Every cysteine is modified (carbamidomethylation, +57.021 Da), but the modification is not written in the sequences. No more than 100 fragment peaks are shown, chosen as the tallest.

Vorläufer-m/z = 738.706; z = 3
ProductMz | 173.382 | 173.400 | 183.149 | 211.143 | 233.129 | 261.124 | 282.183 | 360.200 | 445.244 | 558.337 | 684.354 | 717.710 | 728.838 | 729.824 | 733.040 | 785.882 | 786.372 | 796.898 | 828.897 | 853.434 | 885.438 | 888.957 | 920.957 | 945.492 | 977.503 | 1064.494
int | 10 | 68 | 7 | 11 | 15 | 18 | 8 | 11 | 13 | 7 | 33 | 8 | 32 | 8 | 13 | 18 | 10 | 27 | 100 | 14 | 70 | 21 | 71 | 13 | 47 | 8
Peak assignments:
360.200 → y4
728.838 → y13++
828.897 → y15++
885.438 → y16++
920.957 → y17++
977.503 → y18++
684.354 → y19+++
261.124 → b2
445.244 → b4
796.898 → y15-CH4SO++
853.434 → y16-CH4SO++
888.957 → y17-CH4SO++
233.129 → a2
183.149 → internal PL-CO
211.143 → internal PL
282.183 → internal PLA
Likeliest peptide: YPLAISLGTRPM(+15.99)YYPDGGAR
Certainty: fairly confident
Monoisotopic mass: 2213.0939 Da; Cleavages seen: 7 of 19; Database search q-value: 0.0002; Organism: Ferrimicrobium acidiphilum; Residues whose order the peaks leave open: S6-L7, G8-D16, G17-R20

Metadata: Organism of origin: Ferrimicrobium acidiphilum DSM 19497. Sample conditions: run type: fraction series; strain: DSM 19497; material: cells; fraction: basic reverse phase fraction 03. Protease for the digest: trypsin. Fragmentation by HCD; spectra measured on Orbitrap Fusion.